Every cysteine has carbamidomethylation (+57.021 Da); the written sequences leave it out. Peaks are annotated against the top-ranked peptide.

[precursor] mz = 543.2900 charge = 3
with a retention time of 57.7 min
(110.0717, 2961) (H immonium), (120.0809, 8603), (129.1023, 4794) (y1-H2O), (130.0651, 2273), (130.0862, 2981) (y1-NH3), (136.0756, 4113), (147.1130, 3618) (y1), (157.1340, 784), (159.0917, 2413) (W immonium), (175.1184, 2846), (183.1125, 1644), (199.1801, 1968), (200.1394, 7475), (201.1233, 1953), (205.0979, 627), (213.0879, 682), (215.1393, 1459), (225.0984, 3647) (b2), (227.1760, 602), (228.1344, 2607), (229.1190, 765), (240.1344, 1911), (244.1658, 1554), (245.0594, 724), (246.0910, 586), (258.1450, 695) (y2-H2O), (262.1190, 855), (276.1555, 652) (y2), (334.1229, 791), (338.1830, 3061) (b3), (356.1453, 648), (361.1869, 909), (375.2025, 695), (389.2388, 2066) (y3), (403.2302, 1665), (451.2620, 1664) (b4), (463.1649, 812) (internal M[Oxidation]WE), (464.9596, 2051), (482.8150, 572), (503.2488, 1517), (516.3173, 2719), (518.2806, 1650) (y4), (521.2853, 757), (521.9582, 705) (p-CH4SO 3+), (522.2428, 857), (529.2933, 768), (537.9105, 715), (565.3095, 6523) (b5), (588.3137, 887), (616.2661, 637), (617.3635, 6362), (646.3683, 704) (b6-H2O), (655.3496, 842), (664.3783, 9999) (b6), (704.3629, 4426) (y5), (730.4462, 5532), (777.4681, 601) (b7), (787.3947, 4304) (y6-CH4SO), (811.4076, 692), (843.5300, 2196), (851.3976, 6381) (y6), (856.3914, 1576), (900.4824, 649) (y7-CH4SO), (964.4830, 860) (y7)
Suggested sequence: SHLINVLM[Oxidation]WELEK, probability 0.99
Modifications: oxidation on M8; Monoisotopic mass: 1626.8440 Da; Precursor mass error: +2.6 ppm; Matched intensity: 46%; Cleavages seen: 11 of 12; Protein match: Eukaryotic translation initiation factor 3 subunit H (EIF3H, O15372); Taxon: Homo sapiens; Neutral mass: 1626.848 Da

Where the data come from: This sample is of Homo sapiens origin. These are HCD spectra.